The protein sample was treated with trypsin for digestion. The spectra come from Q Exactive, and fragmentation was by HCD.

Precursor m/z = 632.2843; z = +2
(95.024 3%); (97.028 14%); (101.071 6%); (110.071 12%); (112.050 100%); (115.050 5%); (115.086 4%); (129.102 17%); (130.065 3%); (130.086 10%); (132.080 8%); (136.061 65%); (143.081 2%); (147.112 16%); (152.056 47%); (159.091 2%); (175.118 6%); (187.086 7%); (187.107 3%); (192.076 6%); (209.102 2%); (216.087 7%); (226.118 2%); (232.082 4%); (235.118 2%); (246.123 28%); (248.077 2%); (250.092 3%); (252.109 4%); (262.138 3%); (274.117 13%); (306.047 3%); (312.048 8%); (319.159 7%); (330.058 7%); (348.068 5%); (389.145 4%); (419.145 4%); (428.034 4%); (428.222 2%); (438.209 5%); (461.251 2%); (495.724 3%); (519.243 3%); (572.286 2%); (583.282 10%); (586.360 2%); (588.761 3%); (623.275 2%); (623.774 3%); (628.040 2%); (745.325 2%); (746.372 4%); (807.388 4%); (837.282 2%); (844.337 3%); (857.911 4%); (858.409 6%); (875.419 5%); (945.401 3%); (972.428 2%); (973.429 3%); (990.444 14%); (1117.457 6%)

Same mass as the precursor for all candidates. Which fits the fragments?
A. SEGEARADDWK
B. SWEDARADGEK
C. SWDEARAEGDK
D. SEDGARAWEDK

Candidate C: SWDEARAEGDK. Matches (b and y ions) = 3 for A, 9 for B, 15 for C and 4 for D.

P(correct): 99%
Fragment matches:
mz,ion
246.12,a2
129.10,y1-H2O
147.11,y1
990.44,y9
274.12,b2
130.09,y1-NH3
319.16,y3
1117.46,b10
875.42,y8
438.21,y8++
389.15,b3
746.37,y7
973.43,y9-NH3
945.40,b8
519.24,y5
495.72,y9++
262.14,y2
588.76,y10++
623.77,prec-NH3++
428.22,internal EARA
623.28,prec-H2O++
972.43,y9-H2O
159.09,imm W
745.33,b6